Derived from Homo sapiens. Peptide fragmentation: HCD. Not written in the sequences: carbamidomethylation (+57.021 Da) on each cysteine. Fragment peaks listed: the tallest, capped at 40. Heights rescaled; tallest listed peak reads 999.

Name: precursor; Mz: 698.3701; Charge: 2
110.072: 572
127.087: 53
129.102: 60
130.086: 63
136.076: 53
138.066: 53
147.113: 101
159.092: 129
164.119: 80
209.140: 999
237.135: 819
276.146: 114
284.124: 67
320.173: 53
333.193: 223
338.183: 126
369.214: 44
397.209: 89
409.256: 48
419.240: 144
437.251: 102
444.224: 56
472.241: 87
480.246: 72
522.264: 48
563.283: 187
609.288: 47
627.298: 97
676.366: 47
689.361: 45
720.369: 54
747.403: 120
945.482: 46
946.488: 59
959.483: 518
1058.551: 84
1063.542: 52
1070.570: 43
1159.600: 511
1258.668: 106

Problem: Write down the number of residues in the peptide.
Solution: A total of 12 residues.

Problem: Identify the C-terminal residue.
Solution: K = lysine.

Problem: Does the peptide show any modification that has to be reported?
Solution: No modification to report.

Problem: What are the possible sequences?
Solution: HVTVPDAITEWK
Confidence in the match: 0.99

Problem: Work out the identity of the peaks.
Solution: 110.07 = imm(H); 129.10 = y(1)-18; 130.09 = y(1)-17; 147.11 = y(1); 159.09 = imm(W); 209.14 = a(2); 237.14 = b(2); 284.12 = internal-PDA; 320.17 = b(3)-18; 333.19 = y(2); 338.18 = b(3); 397.21 = internal-PDAI; 409.26 = a(4); 419.24 = b(4)-18; 437.25 = b(4); 444.22 = y(3)-18; 480.25 = y(8)^2; 563.28 = y(4); 627.30 = internal-PDAITE; 676.37 = y(5); 689.36 = p-18^2; 720.37 = b(7); 747.40 = y(6); 959.48 = y(8); 1058.55 = y(9); 1063.54 = b(10); 1159.60 = y(10); 1258.67 = y(11)

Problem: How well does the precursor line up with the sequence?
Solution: That is an error of +4.5 ppm, since the calculated m/z is 698.3670.